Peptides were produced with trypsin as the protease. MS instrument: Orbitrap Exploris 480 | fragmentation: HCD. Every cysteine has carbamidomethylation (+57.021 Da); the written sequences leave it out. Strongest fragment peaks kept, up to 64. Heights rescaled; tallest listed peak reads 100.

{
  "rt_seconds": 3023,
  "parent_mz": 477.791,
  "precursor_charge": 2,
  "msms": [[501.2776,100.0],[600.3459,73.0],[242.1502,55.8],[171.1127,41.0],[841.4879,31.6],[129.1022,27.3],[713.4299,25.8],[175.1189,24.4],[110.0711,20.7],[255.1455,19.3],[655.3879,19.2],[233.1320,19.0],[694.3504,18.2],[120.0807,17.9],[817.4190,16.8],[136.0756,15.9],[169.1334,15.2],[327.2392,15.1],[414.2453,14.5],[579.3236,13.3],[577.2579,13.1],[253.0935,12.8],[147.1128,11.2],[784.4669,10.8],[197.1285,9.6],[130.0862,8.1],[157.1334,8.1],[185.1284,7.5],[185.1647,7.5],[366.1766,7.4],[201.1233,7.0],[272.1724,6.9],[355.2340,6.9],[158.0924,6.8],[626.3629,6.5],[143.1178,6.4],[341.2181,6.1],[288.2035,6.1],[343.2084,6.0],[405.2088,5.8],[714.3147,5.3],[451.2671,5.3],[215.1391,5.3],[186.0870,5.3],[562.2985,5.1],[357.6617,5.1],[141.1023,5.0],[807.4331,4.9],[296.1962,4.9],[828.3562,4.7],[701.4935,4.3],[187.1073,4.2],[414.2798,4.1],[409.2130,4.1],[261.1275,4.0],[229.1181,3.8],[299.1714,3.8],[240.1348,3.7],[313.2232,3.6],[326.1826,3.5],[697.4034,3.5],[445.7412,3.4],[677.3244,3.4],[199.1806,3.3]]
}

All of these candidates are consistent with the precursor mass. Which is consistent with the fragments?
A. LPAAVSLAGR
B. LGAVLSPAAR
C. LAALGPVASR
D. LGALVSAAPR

Choose D, LGALVSAAPR.

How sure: very high, 99%
Labelled peaks:
a2	143.12
int AL-CO	157.13
y1-NH3	158.09
b2	171.11
y1	175.12
int AL	185.13
int VS	187.11
int AAP	240.13
b3	242.15
y2-NH3	255.15
y2	272.17
y3-NH3	326.18
a4	327.24
int GALV	341.22
y3	343.21
b4	355.23
y4	414.25
y5	501.28
y6	600.35
y7	713.43
y8	784.47
y9	841.49
Apparently also in the isolation window: M(ox)LDQYLR, charge 2, m/z 477.74; its peaks: b2 261.13, y2 288.20, y3 451.27, y4 579.32, y5 694.35, y6 807.43